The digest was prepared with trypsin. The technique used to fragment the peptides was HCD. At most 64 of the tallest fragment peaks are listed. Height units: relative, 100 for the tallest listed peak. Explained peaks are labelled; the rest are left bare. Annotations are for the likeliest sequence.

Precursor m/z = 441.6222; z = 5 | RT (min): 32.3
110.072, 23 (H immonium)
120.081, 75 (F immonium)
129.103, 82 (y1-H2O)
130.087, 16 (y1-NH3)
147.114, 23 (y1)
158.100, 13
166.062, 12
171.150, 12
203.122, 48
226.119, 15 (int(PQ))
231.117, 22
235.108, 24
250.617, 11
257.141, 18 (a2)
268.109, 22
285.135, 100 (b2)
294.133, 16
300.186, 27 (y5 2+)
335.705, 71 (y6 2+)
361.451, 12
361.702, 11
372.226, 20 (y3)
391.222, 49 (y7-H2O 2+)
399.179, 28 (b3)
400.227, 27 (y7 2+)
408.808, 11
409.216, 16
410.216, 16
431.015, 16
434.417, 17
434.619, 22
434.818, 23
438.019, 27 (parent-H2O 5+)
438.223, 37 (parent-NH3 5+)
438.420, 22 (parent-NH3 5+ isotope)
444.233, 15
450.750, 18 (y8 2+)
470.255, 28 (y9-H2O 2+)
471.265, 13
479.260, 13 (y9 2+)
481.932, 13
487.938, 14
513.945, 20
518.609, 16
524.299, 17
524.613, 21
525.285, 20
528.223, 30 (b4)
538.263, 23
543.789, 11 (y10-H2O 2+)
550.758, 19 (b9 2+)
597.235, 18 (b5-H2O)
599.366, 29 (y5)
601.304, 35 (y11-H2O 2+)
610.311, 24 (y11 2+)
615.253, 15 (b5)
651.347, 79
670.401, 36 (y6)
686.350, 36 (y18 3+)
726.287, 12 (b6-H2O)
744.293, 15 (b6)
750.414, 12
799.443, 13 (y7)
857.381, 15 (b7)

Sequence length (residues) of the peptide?
The peptide is 19 residues long.

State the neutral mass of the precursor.
From (m/z − 1.00728) × 5 we get 2203.075 Da.

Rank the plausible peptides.
1) FHNQ(deam)SELKDFGTEAARPQK, probability 0.90
2) FHN(deam)QSELKDFGTEAARPQK, probability 0.10
The fragments leave the site open.

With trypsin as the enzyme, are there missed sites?
Missed after K8; count 1.